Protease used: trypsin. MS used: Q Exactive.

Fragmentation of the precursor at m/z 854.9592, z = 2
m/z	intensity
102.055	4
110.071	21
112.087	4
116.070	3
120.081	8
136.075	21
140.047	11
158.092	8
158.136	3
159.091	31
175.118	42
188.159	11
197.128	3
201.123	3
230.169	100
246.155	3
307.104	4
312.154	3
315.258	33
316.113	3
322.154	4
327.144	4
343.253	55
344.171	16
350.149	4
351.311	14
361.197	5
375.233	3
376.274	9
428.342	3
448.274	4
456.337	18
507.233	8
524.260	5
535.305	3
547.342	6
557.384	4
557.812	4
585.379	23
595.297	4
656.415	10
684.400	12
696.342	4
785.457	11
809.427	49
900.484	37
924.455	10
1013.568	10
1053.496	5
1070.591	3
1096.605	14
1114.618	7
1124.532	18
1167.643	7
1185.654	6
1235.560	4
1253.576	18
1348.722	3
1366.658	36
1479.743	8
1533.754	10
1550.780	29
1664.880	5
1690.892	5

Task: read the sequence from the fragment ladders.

For precursor m/z 854.9592 and charge 2+: neutral mass 1707.904 Da.

y ladder as read from the C-terminus, with water plus a proton (19.018) as the base:
y1 175.118: +156.100 = R
y2 361.197: +186.079 = W
y3 524.260: +163.063 = Y
y4 595.297: +71.037 = A
y5 696.342: +101.045 = T
y6 809.427: +113.085 = L/I
y7 924.455: +115.028 = D
y8 1053.496: +129.041 = E
y9 1124.532: +71.036 = A
y10 1253.576: +129.044 = E
y11 1366.658: +113.082 = L/I
Difference between MH+ and the last y ion: 342.25 = L/I with the terminal +229.16

b series, N-terminal residue first, counted from a proton (1.007):
b1 343.253: +342.246 = L/I with the terminal +229.16
b2 456.337: +113.084 = L/I
b3 585.379: +129.042 = E
b4 656.415: +71.036 = A
b5 785.457: +129.042 = E
b6 900.484: +115.027 = D
b7 1013.568: +113.084 = L/I
b8 1114.618: +101.050 = T
b9 1185.654: +71.036 = A
b10 1348.722: +163.068 = Y
Delta mass, final b ion to full peptide (MH+ minus water): 342.18 = a gap, perhaps R + W

(+229.16)-IIEAEDLTAYWR is the matched peptide, and its calculated mass is 1707.903 Da. The mass differences alone cannot distinguish L from I.

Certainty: 99%
Assignments: 175.118 y(1); 361.197 y(2); 524.260 y(3); 595.297 y(4); 696.342 y(5); 809.427 y(6); 924.455 y(7); 1053.496 y(8); 1124.532 y(9); 1253.576 y(10); 1366.658 y(11); 343.253 b(1); 456.337 b(2); 585.379 b(3); 656.415 b(4); 785.457 b(5); 900.484 b(6); 1013.568 b(7); 1114.618 b(8); 1185.654 b(9); 1348.722 b(10); 158.092 y(1)-NH3; 344.171 y(2)-NH3; 507.233 y(3)-NH3; 1235.560 y(10)-H2O; 1096.605 b(8)-H2O; 1167.643 b(9)-H2O; 315.258 a(1); 428.342 a(2); 557.384 a(3); 316.113 AED internal; 322.154 YW-CO internal; 350.149 YW internal; 102.055 imm. E; 112.087 imm. R-NH3; 136.075 imm. Y; 159.091 imm. W; 230.169 tag ion